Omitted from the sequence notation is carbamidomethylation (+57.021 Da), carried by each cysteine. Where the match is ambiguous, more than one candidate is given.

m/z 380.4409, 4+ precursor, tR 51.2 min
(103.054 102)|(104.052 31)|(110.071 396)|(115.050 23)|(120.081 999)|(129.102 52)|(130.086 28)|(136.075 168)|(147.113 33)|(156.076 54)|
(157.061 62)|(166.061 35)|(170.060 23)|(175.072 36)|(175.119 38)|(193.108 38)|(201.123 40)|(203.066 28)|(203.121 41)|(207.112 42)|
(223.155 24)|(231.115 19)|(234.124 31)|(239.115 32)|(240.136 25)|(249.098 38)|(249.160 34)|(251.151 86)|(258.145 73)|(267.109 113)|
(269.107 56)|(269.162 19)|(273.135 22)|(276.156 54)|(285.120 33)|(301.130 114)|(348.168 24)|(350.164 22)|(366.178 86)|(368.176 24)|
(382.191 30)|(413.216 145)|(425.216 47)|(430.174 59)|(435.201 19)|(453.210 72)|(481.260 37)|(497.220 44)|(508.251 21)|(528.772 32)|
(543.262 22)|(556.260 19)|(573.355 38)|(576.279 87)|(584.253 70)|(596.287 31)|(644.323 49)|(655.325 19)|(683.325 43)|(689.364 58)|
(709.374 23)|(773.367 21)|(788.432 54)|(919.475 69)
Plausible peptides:
* FSDLHMVLYHEK (99%)
Calculated mass: 1517.7337 Da
Intensity explained: 77%
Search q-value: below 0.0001
Protein's organism: Toxoplasma gondii
Order not fixed by the main ion series: F1-L4
Matched peaks: 104.052: immonium M, 110.071: immonium H, 120.081: immonium F, 129.102: y1-18, 130.086: y1-17, 136.075: immonium Y, 147.113: y1, 175.072: int SD-28, 203.066: int SD, 203.121: int MV-28, 207.112: y3^2, 223.155: int LH-28, 231.115: int MV, 239.115: int HE-28, 249.098: int HE-18, 251.151: int LH, 258.145: y2-18, 267.109: int HE, 269.107: int HM, 273.135: int YH-28, 276.156: y2, 301.130: int YH, 366.178: int DLH, 368.176: int HMV, 382.191: int LHM, 413.216: y3, 430.174: int YHE, 453.210: int SDLH, 481.260: int LHMV, 497.220: int DLHM, 528.772: y8^2, 543.262: int LYHE, 576.279: y4, 689.364: y5, 788.432: y6, 919.475: y7

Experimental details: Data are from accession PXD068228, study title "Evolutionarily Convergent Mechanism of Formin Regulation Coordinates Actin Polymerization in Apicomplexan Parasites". Species of origin: Toxoplasma gondii ME49. Recorded for this sample: strain: ME49; extract: in-gel tryptic digest. Enzymatic digestion was performed using trypsin. Instrument for these spectra: Orbitrap Eclipse.